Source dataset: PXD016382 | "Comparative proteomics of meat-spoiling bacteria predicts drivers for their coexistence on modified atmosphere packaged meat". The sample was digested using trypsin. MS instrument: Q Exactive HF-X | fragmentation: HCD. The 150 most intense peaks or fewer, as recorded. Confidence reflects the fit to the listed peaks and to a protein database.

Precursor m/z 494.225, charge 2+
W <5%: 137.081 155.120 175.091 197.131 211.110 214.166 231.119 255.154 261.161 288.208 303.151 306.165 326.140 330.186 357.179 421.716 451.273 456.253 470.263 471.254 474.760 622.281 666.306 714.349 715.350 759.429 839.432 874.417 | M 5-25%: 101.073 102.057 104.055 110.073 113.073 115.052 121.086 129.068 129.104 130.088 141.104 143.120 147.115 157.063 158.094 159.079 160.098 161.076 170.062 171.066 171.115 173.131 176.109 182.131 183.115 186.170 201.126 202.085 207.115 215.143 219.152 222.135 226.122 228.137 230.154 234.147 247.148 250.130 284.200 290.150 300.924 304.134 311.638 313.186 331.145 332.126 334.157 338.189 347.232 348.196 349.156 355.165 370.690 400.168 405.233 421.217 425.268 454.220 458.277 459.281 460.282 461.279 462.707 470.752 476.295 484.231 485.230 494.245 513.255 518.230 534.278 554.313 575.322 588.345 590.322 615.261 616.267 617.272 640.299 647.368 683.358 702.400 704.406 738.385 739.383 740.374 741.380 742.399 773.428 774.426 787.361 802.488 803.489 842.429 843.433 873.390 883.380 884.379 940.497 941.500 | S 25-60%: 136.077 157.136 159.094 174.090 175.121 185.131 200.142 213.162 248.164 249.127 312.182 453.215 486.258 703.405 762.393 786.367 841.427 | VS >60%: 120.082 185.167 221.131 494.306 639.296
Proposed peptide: NSFWYDR
Match confidence: 99%
Modified residues: none
Monoisotopic mass: 986.4246 Da
Observed mass: 986.435 Da
Assignments:
- 120.082: imm F
- 121.086: imm F 13C
- 136.077: imm Y
- 137.081: imm Y 13C
- 158.094: y1-NH3+
- 159.094: imm W
- 160.098: imm W 13C
- 174.090: a2+
- 175.091: a2+ 13C
- 175.121: y1+
- 202.085: b2+
- 290.150: y2+
- 311.638: y4-NH3++
- 331.145: b3-H2O+
- 332.126: b3-NH3+
- 349.156: b3+
- 453.215: y3+
- 454.220: y3+ 13C
- 639.296: y4+
- 640.299: y4+ 13C
- 786.367: y5+